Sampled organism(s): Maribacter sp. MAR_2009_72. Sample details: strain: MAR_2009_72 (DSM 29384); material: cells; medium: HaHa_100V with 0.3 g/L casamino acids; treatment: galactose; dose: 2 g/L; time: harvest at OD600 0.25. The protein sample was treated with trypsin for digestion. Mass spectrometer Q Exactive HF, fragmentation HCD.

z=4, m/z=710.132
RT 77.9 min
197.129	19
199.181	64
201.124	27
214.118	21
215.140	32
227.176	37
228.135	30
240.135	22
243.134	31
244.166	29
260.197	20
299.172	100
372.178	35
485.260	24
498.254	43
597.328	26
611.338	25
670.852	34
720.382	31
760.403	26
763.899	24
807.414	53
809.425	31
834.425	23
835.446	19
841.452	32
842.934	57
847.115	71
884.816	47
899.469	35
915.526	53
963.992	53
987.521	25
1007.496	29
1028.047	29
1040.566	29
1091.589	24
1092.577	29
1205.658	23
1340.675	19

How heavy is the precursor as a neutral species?
Using (m/z − 1.00728) × 4, the mass is 2836.499 Da.

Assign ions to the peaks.
* 299.172 = b3
* 847.115 = y23+++
* 199.181 = int. II-CO
* 842.934 = y16++
* 963.992 = y18++
* 807.414 = y15++
* 915.526 = y8
* 884.816 = y24+++
* 227.176 = int. II
* 899.469 = y17++
* 372.178 = int. IEE
* 670.852 = y12++
* 215.140 = int. TL
* 720.382 = y13++
* 243.134 = int. IE
* 809.425 = y22+++
* 1028.047 = y19++
* 1040.566 = b9
* 485.260 = int. IIEE
* 763.899 = y14++
* 834.425 = y16-NH3++
* 260.197 = y2
* 197.129 = int. TL-H2O
* 1340.675 = y12

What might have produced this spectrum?
NAIIEEIKEIASSVSSNHGTLQQQIK, probability 99%

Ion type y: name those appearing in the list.
y2, y8, y12, y13, y14, y15, y16, y17, y18, y19, y22, y23 and y24.

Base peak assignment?
It is b3 at m/z 299.172: the first 3 residues (NAI), charge 1+.

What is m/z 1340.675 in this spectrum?
The peak at m/z 1340.675 comes from y12, that is, the last 12 residues (SSNHGTLQQQIK), charge 1+.

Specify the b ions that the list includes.
b3 and b9.